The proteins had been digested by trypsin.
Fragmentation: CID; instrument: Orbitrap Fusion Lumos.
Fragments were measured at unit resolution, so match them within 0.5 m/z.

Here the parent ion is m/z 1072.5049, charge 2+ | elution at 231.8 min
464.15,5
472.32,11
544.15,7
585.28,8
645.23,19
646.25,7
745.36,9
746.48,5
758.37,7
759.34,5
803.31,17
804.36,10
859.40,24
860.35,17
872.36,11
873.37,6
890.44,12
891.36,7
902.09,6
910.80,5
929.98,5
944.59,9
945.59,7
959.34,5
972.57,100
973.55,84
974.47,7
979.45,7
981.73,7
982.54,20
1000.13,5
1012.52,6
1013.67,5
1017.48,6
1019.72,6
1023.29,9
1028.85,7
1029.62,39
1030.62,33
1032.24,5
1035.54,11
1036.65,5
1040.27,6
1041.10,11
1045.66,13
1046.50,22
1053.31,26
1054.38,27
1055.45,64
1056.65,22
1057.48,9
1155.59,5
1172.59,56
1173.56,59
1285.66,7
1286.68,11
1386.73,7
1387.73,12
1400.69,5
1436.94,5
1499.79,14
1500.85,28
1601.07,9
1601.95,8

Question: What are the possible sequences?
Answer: (tmt)-LEIC(cam)NLTPDTLTC(cam)DSY
Chance of being right: 0.98

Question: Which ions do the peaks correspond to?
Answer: 972.57 (b6); 1055.45 (b7-18); 1172.59 (y10); 859.40 (y7 or b5); 645.23 (y5); 1499.79 (b11); 1045.66 (a7); 472.32 (b2); 944.59 (a6); 745.36 (b4); 585.28 (b3); 544.15 (y4); 646.25 (y5+i); 1386.73 (b10); 758.37 (y6); 746.48 (b4+i)